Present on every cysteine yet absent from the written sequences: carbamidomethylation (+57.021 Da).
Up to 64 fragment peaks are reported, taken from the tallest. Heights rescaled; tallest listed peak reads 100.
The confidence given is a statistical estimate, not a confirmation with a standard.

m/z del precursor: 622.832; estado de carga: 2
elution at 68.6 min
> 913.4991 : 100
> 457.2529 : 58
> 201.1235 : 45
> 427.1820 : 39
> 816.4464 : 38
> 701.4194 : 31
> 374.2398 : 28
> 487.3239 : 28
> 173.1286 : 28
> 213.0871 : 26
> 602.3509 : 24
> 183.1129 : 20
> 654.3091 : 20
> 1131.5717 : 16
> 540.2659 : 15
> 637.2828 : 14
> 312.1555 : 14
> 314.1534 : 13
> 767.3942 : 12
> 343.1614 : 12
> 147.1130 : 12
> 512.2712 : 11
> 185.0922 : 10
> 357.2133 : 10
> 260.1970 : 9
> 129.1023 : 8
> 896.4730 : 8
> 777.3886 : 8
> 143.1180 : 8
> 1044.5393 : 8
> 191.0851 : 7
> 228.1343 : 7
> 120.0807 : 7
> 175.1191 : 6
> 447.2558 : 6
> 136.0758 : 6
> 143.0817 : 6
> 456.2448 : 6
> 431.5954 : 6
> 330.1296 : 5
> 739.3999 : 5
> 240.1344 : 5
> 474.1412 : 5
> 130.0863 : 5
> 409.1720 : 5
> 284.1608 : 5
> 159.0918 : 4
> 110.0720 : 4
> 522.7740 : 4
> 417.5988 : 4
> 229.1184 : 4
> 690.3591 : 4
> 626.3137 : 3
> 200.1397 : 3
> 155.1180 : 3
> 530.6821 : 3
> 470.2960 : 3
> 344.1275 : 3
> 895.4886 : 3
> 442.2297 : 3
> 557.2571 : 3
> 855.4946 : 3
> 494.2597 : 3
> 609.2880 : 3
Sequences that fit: no reliable match

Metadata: Organism: Homo sapiens. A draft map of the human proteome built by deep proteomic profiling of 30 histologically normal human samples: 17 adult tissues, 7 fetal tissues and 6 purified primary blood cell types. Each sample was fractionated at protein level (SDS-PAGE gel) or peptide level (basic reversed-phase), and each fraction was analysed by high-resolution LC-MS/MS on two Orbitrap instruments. Conditions of this sample: clinical group: histologically normal; time: adult; material: lung; extract: SDS-PAGE gel protein fractionation; method: gel fractionation, LTQ Orbitrap Elite; fraction: 03. Digestion was done with trypsin. Fragmentation: HCD.